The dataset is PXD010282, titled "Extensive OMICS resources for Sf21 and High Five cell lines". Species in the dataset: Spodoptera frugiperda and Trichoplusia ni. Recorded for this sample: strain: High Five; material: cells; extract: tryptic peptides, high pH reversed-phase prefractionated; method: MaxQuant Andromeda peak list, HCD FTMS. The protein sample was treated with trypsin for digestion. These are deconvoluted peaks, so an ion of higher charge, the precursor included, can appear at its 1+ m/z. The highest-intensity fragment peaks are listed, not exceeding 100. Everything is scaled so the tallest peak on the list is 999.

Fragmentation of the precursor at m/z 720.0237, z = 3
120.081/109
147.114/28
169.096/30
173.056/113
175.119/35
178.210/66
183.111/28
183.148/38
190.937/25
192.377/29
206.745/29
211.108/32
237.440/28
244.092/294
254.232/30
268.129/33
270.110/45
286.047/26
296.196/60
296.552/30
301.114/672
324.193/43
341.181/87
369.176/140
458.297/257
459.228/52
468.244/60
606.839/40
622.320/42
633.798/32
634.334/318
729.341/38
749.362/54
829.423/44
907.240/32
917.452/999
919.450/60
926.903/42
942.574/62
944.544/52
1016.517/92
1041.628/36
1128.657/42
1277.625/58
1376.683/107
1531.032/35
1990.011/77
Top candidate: [+43.0058]-EAGIPDGVVNFVPADGPTFGR [70%] or [+43.0058]-EAGLPDGVVNFVPADGPTFGR [15%]
Measured neutral mass: 2157.049 Da
Matched peaks (top candidate):
175.119 y1
634.334 y6
749.362 y7
917.452 y9
459.228 y9 2+
1016.517 y10
1277.625 y12
1376.683 y13
173.056 b1
244.092 b2
301.114 b3
169.096 internal PA
270.110 internal PDG
369.176 internal PDGV
468.244 internal PDGVV
120.081 imm(F)